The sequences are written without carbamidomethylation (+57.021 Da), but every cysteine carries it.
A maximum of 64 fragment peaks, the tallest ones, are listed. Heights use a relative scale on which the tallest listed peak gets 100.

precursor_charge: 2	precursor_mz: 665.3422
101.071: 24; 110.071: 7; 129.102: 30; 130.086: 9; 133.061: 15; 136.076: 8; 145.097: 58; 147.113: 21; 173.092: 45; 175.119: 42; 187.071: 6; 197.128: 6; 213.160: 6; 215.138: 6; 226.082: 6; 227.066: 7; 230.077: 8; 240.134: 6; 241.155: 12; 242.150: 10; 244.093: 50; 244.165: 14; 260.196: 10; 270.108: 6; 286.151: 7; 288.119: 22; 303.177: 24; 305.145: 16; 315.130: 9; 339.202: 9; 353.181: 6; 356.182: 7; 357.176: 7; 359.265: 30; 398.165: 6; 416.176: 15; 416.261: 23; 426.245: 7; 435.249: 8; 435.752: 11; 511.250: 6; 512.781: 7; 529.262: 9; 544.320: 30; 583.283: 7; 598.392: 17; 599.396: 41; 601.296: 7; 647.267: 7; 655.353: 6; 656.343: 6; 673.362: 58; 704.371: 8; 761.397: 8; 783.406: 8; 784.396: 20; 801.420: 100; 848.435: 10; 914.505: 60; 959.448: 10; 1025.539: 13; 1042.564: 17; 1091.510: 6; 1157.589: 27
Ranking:
  TADQLQEQLQR [0.99]
Mods: none
Error: +1.1 ppm
Bonds covered: 9 of 10
From protein: Coiled-coil domain-containing protein 186 (CCDC186, Q7Z3E2)
Location: 542-552
Precursor neutral mass: 1328.670 Da
Residues the ladder does not order: T1-A2
Peak annotations: 175.12 is y1, 303.18 is y2, 416.26 is y3, 544.32 is y4, 673.36 is y5, 801.42 is y6, 914.51 is y7, 1042.56 is y8, 1157.59 is y9, 173.09 is b2, 288.12 is b3, 416.18 is b4, 529.26 is b5, 286.15 is y2-NH3, 655.35 is y5-H2O, 783.41 is y6-H2O, 784.40 is y6-NH3, 1025.54 is y8-NH3, 512.78 is y8-H2O++, 270.11 is b3-H2O, 398.17 is b4-H2O, 511.25 is b5-H2O, 145.10 is a2, 187.07 is internal AD, 242.15 is internal QL, 244.09 is internal DQ, 315.13 is internal ADQ, 357.18 is internal DQL, 101.07 is immonium Q

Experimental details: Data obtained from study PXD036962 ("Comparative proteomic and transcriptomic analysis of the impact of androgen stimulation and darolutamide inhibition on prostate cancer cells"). The specimen is from Homo sapiens. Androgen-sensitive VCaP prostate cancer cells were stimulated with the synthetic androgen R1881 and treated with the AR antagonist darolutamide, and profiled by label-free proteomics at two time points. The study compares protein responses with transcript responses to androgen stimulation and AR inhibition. Sample details: strain: VCaP; material: prostate cancer cell line. The protein sample was treated with trypsin for digestion. The mass spectrometer used was Q Exactive Plus, with HCD as the fragmentation method.